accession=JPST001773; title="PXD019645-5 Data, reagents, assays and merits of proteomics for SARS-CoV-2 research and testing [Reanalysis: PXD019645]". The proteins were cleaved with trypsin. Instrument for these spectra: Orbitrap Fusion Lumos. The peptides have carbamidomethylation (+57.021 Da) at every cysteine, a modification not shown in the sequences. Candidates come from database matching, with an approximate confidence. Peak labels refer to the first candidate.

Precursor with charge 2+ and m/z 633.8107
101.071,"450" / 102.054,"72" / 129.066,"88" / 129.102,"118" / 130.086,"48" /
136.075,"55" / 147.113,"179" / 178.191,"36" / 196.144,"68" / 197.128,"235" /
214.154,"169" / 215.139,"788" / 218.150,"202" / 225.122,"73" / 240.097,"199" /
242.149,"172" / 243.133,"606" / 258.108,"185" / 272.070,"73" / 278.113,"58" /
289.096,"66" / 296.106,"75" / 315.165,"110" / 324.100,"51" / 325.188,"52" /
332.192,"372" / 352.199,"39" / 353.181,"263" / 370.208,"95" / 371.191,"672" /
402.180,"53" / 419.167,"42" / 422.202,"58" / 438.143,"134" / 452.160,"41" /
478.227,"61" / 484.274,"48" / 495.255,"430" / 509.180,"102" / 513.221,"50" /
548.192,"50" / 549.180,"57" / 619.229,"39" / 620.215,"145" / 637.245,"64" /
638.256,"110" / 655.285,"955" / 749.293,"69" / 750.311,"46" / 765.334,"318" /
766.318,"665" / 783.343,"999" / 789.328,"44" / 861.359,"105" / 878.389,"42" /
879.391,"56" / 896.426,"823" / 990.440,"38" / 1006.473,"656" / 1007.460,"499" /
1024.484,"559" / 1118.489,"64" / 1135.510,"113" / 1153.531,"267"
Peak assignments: [(147.11, "y1"), (218.15, "y2"), (332.19, "y3"), (495.26, "y4"), (655.29, "y5"), (783.34, "y6"), (896.43, "y7"), (1024.48, "y8"), (1153.53, "y9"), (243.13, "b2"), (371.19, "b3"), (484.27, "b4"), (129.10, "y1-H2O"), (130.09, "y1-NH3"), (315.17, "y3-NH3"), (478.23, "y4-NH3"), (638.26, "y5-NH3"), (766.32, "y6-NH3"), (1007.46, "y8-NH3"), (1135.51, "y9-H2O"), (225.12, "b2-H2O"), (353.18, "b3-H2O"), (215.14, "a2"), (214.15, "int(QI-CO)"), (240.10, "int(EQ-H2O)"), (242.15, "int(QI)"), (258.11, "int(EQ)"), (278.11, "int(YN)"), (289.10, "int(QC)"), (296.11, "int(CY-CO)"), (324.10, "int(CY)"), (370.21, "int(QIQ)"), (402.18, "int(IQC)"), (438.14, "int(CYN)"), (452.16, "int(QCY)"), (509.18, "int(CYNA)"), (101.07, "imm(Q)"), (102.05, "imm(E)"), (136.08, "imm(Y)")]
Best hit: IEQIQCYNAK
Conf.: 0.99
Mods: only the fixed ones
Theoretical neutral mass: 1265.6074 Da
Precursor error: -0.5 ppm
Share of listed intensity explained: 81%
Cleavages seen: 9 of 9
Precursor neutral mass: 1265.607 Da